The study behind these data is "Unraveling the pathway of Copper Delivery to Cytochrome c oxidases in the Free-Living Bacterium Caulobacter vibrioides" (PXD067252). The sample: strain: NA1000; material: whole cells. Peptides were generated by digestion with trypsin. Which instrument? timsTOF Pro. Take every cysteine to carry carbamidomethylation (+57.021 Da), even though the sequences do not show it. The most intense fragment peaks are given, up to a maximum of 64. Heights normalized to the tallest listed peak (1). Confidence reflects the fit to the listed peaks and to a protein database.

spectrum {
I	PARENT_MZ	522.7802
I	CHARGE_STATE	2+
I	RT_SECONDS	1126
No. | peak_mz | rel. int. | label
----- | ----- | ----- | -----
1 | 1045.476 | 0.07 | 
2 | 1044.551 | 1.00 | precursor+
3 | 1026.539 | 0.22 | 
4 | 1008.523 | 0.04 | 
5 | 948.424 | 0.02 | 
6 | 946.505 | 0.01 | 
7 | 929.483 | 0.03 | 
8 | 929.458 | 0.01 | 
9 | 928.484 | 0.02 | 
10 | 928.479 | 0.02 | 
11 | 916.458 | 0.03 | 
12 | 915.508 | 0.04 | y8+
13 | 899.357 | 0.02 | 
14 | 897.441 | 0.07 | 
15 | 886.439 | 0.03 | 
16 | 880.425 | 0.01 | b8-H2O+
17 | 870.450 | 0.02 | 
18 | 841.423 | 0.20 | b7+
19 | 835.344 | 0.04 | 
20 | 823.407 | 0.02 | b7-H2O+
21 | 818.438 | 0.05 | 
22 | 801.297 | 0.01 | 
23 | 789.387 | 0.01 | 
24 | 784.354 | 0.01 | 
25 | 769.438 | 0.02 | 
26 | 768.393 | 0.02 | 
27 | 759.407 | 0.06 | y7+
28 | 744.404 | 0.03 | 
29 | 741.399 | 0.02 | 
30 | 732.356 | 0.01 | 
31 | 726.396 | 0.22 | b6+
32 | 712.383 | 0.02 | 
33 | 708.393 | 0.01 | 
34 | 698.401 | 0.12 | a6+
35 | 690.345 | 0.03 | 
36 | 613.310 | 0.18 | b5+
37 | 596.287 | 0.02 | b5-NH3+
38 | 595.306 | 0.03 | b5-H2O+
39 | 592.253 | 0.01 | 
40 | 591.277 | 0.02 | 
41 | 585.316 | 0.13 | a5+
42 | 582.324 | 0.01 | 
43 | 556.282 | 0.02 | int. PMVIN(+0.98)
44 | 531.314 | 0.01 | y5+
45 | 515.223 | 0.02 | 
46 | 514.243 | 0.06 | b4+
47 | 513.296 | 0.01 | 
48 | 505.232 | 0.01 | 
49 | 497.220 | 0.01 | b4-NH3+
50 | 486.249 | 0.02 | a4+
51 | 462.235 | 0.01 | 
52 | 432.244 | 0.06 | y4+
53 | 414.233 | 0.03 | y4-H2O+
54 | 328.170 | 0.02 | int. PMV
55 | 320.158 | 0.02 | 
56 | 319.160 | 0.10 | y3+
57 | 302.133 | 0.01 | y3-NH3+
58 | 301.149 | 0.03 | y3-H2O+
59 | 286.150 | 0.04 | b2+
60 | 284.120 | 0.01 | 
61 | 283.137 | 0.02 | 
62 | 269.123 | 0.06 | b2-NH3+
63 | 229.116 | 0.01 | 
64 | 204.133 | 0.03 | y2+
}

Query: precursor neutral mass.
The calculation (m/z − 1.00728) × 2 returns 1043.546 Da.

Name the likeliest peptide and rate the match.
ERPMVIN(+0.98)GK, secure

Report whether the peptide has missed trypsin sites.
There are none.